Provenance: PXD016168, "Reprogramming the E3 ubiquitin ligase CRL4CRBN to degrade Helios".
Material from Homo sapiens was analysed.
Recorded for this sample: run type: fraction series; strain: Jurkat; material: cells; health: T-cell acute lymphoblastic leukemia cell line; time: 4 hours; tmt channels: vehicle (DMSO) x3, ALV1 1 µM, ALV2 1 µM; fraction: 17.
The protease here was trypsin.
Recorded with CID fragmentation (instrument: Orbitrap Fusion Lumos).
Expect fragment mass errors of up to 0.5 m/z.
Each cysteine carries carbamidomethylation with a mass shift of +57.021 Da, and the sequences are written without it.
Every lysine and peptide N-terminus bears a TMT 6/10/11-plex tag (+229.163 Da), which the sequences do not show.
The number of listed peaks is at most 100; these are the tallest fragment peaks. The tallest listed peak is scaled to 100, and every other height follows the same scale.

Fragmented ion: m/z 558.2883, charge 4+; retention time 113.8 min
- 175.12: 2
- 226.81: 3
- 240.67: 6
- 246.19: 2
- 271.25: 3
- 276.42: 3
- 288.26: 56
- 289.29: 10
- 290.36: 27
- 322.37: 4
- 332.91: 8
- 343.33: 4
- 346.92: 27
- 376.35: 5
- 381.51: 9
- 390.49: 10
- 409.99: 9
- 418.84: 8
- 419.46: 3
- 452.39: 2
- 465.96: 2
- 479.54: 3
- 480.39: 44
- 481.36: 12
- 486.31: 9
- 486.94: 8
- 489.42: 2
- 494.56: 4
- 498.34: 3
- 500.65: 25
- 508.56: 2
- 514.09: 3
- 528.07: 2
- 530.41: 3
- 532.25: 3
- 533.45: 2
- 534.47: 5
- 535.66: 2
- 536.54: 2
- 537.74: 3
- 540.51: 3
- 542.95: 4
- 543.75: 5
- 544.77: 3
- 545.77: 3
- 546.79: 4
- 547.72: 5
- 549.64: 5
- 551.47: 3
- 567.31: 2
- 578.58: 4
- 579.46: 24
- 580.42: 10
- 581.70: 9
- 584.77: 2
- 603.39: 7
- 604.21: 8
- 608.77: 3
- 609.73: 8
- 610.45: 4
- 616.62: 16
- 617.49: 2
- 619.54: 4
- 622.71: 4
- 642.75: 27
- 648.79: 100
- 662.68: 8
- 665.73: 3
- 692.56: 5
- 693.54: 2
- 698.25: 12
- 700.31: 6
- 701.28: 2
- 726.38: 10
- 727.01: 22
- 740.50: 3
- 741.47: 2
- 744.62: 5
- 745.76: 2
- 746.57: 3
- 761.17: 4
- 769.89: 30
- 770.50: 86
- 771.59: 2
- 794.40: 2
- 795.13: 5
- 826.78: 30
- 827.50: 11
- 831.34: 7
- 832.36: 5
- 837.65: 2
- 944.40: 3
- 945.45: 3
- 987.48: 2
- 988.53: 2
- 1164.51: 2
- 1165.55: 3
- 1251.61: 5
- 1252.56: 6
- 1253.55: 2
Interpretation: IHVLSGYLMCSHAEDLR
Match probability: 99%
PTMs: only the fixed ones
Error: +0.2 ppm
Share of listed intensity explained: 54%
Bond coverage: 13 of 16
Protein match: WD repeat-containing protein 26 (WDR26, Q9H7D7)
Residues: 250-266
Protein's organism: Homo sapiens
Observed mass: 2229.124 Da
Order not shown by the fragments: L8-M9, E14-D15, L16-R17
Matched peaks:
288.26  y2
532.25  y4
603.39  y5
740.50  y6
827.50  y7
987.48  y8
616.62  y10(2+)
698.25  y11(2+)
726.38  y12(2+)
769.89  y13(2+)
826.78  y14(2+)
343.33  b1
480.39  b2
579.46  b3
290.36  b3(2+)
692.56  b4
346.92  b4(2+)
390.49  b5(2+)
418.84  b6(2+)
500.65  b7(2+)
648.79  b15(3+)
271.25  y2-NH3
381.51  b5-H2O(2+)
481.36  b2 13C
580.42  b3 13C
693.54  b4 13C